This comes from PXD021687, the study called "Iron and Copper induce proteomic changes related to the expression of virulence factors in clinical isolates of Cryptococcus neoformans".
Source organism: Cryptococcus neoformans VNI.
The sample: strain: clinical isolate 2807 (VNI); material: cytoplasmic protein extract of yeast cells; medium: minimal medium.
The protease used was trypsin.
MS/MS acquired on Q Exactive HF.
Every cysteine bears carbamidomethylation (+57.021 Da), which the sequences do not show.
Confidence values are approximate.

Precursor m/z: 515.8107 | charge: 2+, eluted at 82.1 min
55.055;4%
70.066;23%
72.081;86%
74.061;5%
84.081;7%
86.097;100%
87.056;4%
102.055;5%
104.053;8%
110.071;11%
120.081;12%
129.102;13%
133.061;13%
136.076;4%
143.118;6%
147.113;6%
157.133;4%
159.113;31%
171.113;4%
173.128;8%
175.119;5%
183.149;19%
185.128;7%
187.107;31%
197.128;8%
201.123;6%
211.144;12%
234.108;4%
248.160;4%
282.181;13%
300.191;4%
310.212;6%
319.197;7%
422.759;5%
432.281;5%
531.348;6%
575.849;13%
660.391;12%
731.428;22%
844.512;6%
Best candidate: VSIAEVLATK
Chance of being right: 99%
Mods: none; Mass error: -0.2 ppm; Share of listed intensity explained: 72%; Bond coverage: 8 of 9; Taxon: Cryptococcus neoformans; Order taken from the database: V1-S2
Annotated peaks: 72.081 [Imm-V] | 74.061 [Imm-T] | 84.081 [Imm-K-17] | 86.097 [Imm-L/I] | 102.055 [Imm-E] | 129.102 [y1-18] | 147.113 [y1] | 157.133 [IA-28 internal] | 159.113 [a2] | 173.128 [SI-28 internal] | 185.128 [IA internal] | 187.107 [b2] | 201.123 [SI internal] | 248.160 [y2] | 282.181 [b3-18] | 300.191 [b3] | 319.197 [y3] | 422.759 [y8^2+] | 432.281 [y4] | 531.348 [y5] | 660.391 [y6] | 731.428 [y7] | 844.512 [y8]